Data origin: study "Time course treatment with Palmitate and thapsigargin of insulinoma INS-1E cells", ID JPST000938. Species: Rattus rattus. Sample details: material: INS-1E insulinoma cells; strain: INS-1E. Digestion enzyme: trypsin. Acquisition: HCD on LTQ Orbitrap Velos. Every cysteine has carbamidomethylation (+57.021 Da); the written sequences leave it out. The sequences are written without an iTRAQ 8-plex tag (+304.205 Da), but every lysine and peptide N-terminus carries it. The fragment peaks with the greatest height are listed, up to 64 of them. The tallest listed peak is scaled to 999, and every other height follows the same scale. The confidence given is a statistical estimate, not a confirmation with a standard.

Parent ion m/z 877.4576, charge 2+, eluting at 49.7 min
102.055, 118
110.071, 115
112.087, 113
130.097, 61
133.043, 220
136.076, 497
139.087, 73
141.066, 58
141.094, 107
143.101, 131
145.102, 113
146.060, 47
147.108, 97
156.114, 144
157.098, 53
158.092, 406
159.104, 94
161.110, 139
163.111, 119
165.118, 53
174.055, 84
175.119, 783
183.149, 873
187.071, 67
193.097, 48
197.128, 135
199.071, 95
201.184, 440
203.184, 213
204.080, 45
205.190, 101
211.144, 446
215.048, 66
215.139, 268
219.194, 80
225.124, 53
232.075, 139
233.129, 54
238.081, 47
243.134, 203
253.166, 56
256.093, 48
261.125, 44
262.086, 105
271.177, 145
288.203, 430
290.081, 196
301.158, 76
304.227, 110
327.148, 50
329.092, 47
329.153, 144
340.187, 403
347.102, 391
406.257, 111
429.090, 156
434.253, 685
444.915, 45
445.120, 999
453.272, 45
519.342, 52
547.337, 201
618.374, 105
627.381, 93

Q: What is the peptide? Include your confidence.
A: {"ELACEGYPIELR": "99%"}

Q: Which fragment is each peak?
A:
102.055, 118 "imm. E"
110.071, 115 "unassigned"
112.087, 113 "imm. R-NH3"
130.097, 61 "unassigned"
133.043, 220 "imm. C(cam)"
136.076, 497 "imm. Y"
139.087, 73 "unassigned"
141.066, 58 "unassigned"
141.094, 107 "unassigned"
143.101, 131 "unassigned"
145.102, 113 "unassigned"
146.060, 47 "unassigned"
147.108, 97 "unassigned"
156.114, 144 "unassigned"
157.098, 53 "unassigned"
158.092, 406 "y1-NH3"
159.104, 94 "unassigned"
161.110, 139 "unassigned"
163.111, 119 "unassigned"
165.118, 53 "unassigned"
174.055, 84 "unassigned"
175.119, 783 "y1"
183.149, 873 "unassigned"
187.071, 67 "unassigned"
193.097, 48 "unassigned"
197.128, 135 "unassigned"
199.071, 95 "unassigned"
201.184, 440 "unassigned"
203.184, 213 "unassigned"
204.080, 45 "unassigned"
205.190, 101 "unassigned"
211.144, 446 "unassigned"
215.048, 66 "unassigned"
215.139, 268 "unassigned"
219.194, 80 "unassigned"
225.124, 53 "unassigned"
232.075, 139 "unassigned"
233.129, 54 "unassigned"
238.081, 47 "unassigned"
243.134, 203 "unassigned"
253.166, 56 "unassigned"
256.093, 48 "unassigned"
261.125, 44 "unassigned"
262.086, 105 "unassigned"
271.177, 145 "y2-NH3"
288.203, 430 "y2"
290.081, 196 "unassigned"
301.158, 76 "unassigned"
304.227, 110 "unassigned"
327.148, 50 "unassigned"
329.092, 47 "internal-CEG-H2O"
329.153, 144 "unassigned"
340.187, 403 "internal-PIE"
347.102, 391 "internal-CEG"
406.257, 111 "a1"
429.090, 156 "unassigned"
434.253, 685 "b1"
444.915, 45 "unassigned"
445.120, 999 "unassigned"
453.272, 45 "internal-PIEL"
519.342, 52 "a2"
547.337, 201 "b2"
618.374, 105 "b3"
627.381, 93 "y5"

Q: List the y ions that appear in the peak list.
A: y1, y2 and y5.

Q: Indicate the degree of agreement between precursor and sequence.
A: Against the calculated m/z of 877.4584, the error is -1.0 ppm.

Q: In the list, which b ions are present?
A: b1, b2 and b3.